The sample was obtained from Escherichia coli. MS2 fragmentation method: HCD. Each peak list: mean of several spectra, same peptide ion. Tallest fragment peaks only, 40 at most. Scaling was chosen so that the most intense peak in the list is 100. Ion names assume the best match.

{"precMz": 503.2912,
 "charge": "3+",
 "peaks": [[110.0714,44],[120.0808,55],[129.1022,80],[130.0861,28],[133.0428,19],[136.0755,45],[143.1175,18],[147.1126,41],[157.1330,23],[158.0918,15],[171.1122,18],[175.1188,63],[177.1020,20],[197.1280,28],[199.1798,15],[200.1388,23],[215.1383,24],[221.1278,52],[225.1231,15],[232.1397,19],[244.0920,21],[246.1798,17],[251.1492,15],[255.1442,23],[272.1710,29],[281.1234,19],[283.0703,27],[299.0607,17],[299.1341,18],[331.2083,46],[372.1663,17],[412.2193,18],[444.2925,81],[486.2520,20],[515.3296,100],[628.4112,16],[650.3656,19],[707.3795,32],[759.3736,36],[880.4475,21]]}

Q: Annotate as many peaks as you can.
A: 175.1188 (y1 +R) | 232.1397 (y2 +G) | 331.2083 (y3 +V) | 444.2925 (y4 +I) | 515.3296 (y5 +A) | 628.4112 (y6 +L) | 412.2193 (b4) | 880.4475 (b9) | 158.0918 (y1-NH3) | 281.1234 (int(PSN-H2O)) | 299.1341 (int(PSN))

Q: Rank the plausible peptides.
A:
* PKADVAPSNLAIVGR	confident

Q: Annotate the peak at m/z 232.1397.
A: Peak m/z 232.1397 -> y2: the last 2 residues (GR), charge 1+.

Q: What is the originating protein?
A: UTP--glucose-1-phosphate uridylyltransferase (galU, P0AEP3), residues 203 to 217.

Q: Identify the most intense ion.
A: m/z 515.3296 is y5: the last 5 residues (AIVGR), charge 1+.